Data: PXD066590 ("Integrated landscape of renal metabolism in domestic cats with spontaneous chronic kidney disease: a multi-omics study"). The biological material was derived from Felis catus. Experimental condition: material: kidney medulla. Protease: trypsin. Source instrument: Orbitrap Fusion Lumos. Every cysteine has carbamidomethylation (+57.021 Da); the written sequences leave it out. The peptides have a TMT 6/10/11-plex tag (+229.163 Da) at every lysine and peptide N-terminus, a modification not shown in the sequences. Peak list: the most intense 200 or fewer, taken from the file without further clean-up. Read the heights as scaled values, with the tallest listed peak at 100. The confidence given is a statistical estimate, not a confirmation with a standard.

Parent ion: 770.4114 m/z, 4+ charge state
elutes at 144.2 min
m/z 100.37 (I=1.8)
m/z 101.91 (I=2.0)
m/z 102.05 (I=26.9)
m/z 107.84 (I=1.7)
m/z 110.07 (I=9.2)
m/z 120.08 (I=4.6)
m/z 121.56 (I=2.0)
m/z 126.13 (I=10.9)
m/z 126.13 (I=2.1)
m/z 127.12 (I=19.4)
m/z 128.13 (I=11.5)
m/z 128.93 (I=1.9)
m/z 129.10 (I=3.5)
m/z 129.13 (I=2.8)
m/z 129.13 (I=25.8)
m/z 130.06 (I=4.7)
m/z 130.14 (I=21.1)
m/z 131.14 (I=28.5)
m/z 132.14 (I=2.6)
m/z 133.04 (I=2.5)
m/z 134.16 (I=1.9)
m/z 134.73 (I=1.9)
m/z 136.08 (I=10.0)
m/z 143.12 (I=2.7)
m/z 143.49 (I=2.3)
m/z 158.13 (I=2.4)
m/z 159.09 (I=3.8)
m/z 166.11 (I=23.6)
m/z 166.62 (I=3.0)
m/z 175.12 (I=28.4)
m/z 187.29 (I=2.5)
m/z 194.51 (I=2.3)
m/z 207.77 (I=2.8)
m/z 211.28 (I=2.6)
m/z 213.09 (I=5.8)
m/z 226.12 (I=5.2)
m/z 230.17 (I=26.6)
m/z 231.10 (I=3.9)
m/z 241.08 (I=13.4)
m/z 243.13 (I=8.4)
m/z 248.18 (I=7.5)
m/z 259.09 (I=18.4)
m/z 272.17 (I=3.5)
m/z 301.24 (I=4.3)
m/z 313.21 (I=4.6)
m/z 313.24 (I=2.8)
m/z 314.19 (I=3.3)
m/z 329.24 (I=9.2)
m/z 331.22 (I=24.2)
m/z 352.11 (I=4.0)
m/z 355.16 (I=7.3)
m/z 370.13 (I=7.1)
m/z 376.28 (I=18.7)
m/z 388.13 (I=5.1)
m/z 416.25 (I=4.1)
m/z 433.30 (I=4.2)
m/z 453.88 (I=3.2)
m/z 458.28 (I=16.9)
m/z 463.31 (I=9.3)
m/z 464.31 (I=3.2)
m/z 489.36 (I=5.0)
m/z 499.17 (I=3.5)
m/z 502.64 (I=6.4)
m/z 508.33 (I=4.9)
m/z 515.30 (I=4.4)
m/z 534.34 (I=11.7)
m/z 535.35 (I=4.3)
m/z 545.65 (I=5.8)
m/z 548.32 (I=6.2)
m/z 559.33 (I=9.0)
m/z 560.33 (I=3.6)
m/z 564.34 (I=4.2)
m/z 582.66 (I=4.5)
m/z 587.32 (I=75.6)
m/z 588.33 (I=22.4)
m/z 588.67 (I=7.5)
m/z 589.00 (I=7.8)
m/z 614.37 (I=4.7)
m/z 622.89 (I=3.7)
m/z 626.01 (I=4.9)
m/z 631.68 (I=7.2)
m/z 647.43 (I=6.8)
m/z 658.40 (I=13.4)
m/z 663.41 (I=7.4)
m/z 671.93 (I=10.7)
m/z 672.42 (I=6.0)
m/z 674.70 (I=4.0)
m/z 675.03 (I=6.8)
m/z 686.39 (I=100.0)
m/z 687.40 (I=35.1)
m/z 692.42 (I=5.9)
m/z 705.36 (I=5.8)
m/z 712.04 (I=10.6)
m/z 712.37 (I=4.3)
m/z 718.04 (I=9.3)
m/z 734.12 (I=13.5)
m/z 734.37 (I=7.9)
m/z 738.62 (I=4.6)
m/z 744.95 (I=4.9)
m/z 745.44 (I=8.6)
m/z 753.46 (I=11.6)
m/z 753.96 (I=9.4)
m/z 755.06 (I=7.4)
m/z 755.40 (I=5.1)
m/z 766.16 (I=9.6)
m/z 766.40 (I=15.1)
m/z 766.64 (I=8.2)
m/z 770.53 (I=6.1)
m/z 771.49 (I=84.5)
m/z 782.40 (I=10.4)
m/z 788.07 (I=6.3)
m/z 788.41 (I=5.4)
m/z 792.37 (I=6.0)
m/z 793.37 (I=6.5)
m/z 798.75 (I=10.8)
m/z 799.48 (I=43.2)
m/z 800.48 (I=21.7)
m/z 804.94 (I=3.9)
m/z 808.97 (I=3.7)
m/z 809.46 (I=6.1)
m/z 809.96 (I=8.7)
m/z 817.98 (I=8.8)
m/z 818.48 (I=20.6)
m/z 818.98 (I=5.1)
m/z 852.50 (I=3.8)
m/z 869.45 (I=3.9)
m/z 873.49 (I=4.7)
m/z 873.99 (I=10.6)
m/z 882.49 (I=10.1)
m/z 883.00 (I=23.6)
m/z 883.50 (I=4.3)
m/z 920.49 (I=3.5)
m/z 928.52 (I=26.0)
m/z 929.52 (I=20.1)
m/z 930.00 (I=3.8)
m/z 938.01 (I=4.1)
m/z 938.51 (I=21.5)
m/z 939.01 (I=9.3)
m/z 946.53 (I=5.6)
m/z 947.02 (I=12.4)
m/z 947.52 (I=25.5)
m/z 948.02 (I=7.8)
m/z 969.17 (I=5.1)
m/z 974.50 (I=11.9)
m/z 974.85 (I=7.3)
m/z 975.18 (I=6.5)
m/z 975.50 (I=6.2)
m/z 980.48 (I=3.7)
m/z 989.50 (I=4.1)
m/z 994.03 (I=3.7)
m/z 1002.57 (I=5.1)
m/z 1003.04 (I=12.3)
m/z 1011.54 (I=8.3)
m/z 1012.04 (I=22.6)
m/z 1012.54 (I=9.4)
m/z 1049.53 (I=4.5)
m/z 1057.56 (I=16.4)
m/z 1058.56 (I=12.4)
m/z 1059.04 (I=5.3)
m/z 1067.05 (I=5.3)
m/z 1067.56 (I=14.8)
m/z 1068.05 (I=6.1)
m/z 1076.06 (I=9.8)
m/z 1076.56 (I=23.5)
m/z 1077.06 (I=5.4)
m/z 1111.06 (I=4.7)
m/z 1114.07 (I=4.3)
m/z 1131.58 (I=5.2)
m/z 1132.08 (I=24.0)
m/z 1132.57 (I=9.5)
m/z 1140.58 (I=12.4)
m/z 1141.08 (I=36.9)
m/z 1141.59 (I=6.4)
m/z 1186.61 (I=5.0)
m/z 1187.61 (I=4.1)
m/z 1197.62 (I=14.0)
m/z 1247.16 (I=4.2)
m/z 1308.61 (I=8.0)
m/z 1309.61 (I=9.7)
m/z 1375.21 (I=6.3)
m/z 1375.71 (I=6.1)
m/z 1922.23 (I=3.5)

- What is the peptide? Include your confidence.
  VEEVLEEEEEEYVVEKVLDRR
Match probability: 0.99
Could also be: none close

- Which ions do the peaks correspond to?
  102.05 [immonium E], 126.13 [reporter], 126.13 [reporter], 127.12 [reporter], 128.13 [reporter], 129.13 [reporter], 129.13 [reporter], 130.14 [reporter], 131.14 [reporter], 132.14 [reporter isotope], 136.08 [immonium Y], 166.11 [y2++], 166.62 [y2++ isotope], 175.12 [y1], 230.17 [tag ion], 231.10 [internal EE-CO], 241.08 [internal EE-H2O], 243.13 [internal LE], 259.09 [internal EE], 301.24 [a1], 313.21 [y2-H2O], 314.19 [y2-NH3], 329.24 [b1], 331.22 [y2], 370.13 [internal EEE-H2O], 388.13 [internal EEE], 458.28 [b2], 502.64 [y10+++], 508.33 [y6++], 545.65 [y11+++], 559.33 [y4], 560.33 [y4 isotope], 564.34 [y7-NH3++], 587.32 [b3], 588.33 [b3 isotope], 631.68 [y13+++], 658.40 [y5], 663.41 [y9-NH3++], 671.93 [y9++], 672.42 [y9++ isotope], 674.70 [y14+++], 675.03 [y14+++ isotope], 686.39 [b4], 687.40 [b4 isotope], 753.46 [y10++], 753.96 [y10++ isotope], 766.16 [parent-NH3++++], 799.48 [b5], 800.48 [b5 isotope], 808.97 [y11-H2O++], 809.46 [y11-NH3++], 809.96 [y11-NH3++ isotope], 817.98 [y11++], 873.49 [y12-H2O++], 873.99 [y12-NH3++], 882.49 [y12++], 928.52 [b6], 929.52 [b6 isotope], 938.01 [y13-H2O++], 938.51 [y13-NH3++], 947.02 [y13++], 947.52 [y13++ isotope], 948.02 [y13++ 2nd isotope], 1011.54 [y14++], 1057.56 [b7], 1058.56 [b7 isotope], 1067.05 [y15-H2O++], 1067.56 [y15-NH3++], 1068.05 [y15-NH3++ isotope], 1076.06 [y15++], 1076.56 [y15++ isotope], 1077.06 [y15++ 2nd isotope], 1131.58 [y16-H2O++], 1132.08 [y16-NH3++], 1132.57 [y16-NH3++ isotope], 1140.58 [y16++], 1186.61 [b8], 1187.61 [b8 isotope]

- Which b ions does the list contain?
  b1, b2, b3, b4, b5, b6, b7 and b8.

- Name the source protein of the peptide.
  Chromobox 1 (CBX1, A0ABI8AHK1), residues 10 to 30.